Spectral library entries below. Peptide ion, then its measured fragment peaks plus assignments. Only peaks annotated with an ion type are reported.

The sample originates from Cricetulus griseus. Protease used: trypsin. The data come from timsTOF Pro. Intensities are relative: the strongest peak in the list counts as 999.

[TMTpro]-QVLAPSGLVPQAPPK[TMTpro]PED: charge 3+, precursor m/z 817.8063
433.278	190	b1
532.343	174	b2
627.414	237	b3-18
645.429	244	b3
716.461	757	b4
813.509	71	b5
889.491	167	y5
957.571	94	b7
986.548	999	y6
1070.652	102	b8
1169.717	107	b9
1282.697	108	y9
Assignment confidence: 99%